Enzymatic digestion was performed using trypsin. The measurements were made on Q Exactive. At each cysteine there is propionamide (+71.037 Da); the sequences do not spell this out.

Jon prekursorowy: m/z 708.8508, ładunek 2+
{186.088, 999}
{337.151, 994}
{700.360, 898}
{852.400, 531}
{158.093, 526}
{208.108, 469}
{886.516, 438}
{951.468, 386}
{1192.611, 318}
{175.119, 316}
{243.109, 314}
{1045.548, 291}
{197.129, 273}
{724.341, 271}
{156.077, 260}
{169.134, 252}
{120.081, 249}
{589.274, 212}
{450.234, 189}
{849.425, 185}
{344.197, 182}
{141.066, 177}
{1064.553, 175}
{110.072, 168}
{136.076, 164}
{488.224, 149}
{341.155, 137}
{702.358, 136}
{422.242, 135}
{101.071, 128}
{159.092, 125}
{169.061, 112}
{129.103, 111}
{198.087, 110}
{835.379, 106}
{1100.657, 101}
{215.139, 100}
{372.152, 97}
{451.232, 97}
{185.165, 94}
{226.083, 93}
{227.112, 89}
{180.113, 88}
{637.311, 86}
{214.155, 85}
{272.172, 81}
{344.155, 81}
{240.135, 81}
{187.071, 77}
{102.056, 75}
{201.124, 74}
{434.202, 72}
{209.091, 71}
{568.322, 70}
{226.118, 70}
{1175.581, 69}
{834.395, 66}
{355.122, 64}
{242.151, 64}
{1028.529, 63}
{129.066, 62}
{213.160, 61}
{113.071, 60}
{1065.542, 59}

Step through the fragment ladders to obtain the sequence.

A precursor at m/z 708.8508 with charge 2+ means a neutral mass of 1415.687 Da.

With water plus a proton (19.018) as the starting point, the y ladder from the C-terminus reads:
y1 156.077: +137.059 = H
y2 227.112: +71.035 = A
y3 341.155: +114.043 = N
y4 488.224: +147.069 = F
y5 589.274: +101.050 = T
y6 702.358: +113.084 = L/I
y7 849.425: +147.067 = F
y9 1045.548: +196.123 = a gap that may be P + V (this step gives no order)
From the last y ion to the intact peptide (MH+): 371.15 = an unassigned stretch

Take a proton (1.007) as the start and read the b series from the N-terminus:
b2 186.088: +185.081 = a gap that may be A + N, or G + Q (this step gives no order)
b3 243.109: +57.021 = G
b4 372.152: +129.043 = E

Partial sequence: [185.081 Da]GE[196.123 Da]FLTFNAH. L is written for L/I.

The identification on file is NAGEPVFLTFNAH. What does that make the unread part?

The gap of 185.081 is NA, calculated 185.080.
The gap of 196.123 is PV, calculated 196.121.
Calculated mass 1415.683 Da; observed 1415.687 Da.

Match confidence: firm, 99%
Annotated peaks: 156.077 [y1], 227.112 [y2], 341.155 [y3], 488.224 [y4], 589.274 [y5], 702.358 [y6], 849.425 [y7], 1045.548 [y9], 186.088 [b2], 243.109 [b3], 372.152 [b4], 1028.529 [y9-NH3], 169.061 [b2-NH3], 226.083 [b3-NH3], 355.122 [b4-NH3], 158.093 [a2], 344.155 [a4], 344.197 [internal PVF], 434.202 [internal TFNA], 102.056 [immonium E], 110.072 [immonium H], 120.081 [immonium F]